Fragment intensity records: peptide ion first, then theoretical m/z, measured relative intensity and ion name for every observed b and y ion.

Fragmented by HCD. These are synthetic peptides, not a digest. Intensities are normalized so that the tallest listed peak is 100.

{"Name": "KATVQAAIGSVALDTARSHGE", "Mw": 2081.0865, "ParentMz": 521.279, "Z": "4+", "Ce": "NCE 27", "mz": [148.06, 205.08, 264.66, 300.18, 301.19, 335.70, 342.14, 379.18, 385.86, 392.24, 400.26, 420.75, 429.17, 436.70, 471.58, 493.24, 528.31, 528.76, 578.29, 599.35, 621.81, 628.33, 650.32, 656.31, 670.39, 706.86, 742.38, 757.36, 777.90, 783.47, 840.49, 872.39, 985.47, 1056.51], "abundance": [11, 1, 8, 15, 1, 16, 1, 2, 2, 2, 6, 1, 1, 2, 6, 10, 9, 38, 17, 30, 21, 1, 100, 3, 52, 33, 6, 5, 4, 5, 2, 8, 5, 4], "annotation": ["y1", "y2", "b5++", "b6++", "b3", "b7++", "y3", "y7++", "y11+++", "b8++", "b4", "b9++", "y4", "y8++", "y14+++", "y9++", "b5", "y10++", "y11++", "b6", "y12++", "y19+++", "y13++", "y6", "b7", "y14++", "y15++", "y7", "y16++", "b8", "b9", "y8", "y9", "y10"]}

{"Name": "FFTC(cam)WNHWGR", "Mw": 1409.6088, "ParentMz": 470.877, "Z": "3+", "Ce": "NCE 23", "mz": [232.14, 295.14, 418.22, 428.20, 508.22, 555.28, 558.74, 632.28, 669.32, 855.40], "abundance": [2, 11, 4, 2, 10, 2, 100, 30, 2, 4], "annotation": ["y2", "b2", "y3", "y6++", "y7++", "y4", "y8++", "y9++", "y5", "y6"]}

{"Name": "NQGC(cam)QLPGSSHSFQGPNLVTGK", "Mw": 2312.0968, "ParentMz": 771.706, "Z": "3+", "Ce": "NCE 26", "mz": [147.11, 204.13, 243.11, 300.13, 305.18, 404.25, 460.16, 588.22, 627.27, 686.35, 701.30, 729.87, 758.38, 785.45, 806.91, 863.45, 913.51, 927.48, 1007.49, 1036.00, 1060.58, 1147.61, 1612.81], "abundance": [4, 4, 26, 6, 11, 3, 4, 2, 2, 2, 7, 2, 3, 6, 100, 17, 3, 5, 9, 51, 3, 5, 5], "annotation": ["y1", "y2", "b2", "b3", "y3", "y4", "b4", "b5", "b12++", "y13++", "b6", "y14++", "y15++", "y8", "y16++", "y17++", "y9", "y18++", "y19++", "y20++", "y10", "y11", "y16"]}

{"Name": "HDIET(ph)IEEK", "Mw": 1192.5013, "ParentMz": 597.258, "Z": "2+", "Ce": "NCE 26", "mz": [147.11, 253.09, 276.16, 366.18, 405.20, 495.22, 518.28, 789.32, 828.34, 918.36, 941.42, 1047.40, 1056.45], "abundance": [44, 100, 64, 23, 32, 29, 33, 7, 8, 33, 51, 20, 51], "annotation": ["y1", "b2", "y2", "b3", "y3", "b4", "y4", "b6", "y6", "b7", "y7", "b8", "y8"]}

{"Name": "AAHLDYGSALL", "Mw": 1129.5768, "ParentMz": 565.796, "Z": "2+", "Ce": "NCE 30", "mz": [132.10, 143.08, 245.19, 280.14, 316.22, 364.67, 393.22, 408.19, 443.71, 508.25, 671.31, 728.34, 815.37, 886.41, 999.49], "abundance": [56, 2, 42, 14, 2, 1, 13, 8, 8, 19, 18, 15, 36, 100, 21], "annotation": ["y1", "b2", "y2", "b3", "y3", "b7++", "b4", "b8++", "b9++", "b5", "b6", "b7", "b8", "b9", "b10"]}

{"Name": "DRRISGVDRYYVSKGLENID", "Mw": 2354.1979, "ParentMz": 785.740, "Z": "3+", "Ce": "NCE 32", "mz": [134.04, 247.13, 272.14, 314.68, 361.17, 392.72, 450.24, 490.21, 528.29, 728.88, 740.89, 784.40, 788.41, 848.45, 875.45, 876.96, 899.47, 933.50, 998.02, 1055.05, 1055.57], "abundance": [8, 50, 15, 4, 12, 19, 100, 4, 15, 23, 8, 31, 8, 15, 15, 19, 19, 12, 31, 8, 15], "annotation": ["y1", "y2", "b2", "b5++", "y3", "b7++", "b8++", "y4", "b9++", "y12++", "b12++", "b13++", "y7", "b14++", "y8", "b15++", "b8", "b16++", "b17++", "b18++", "b9"]}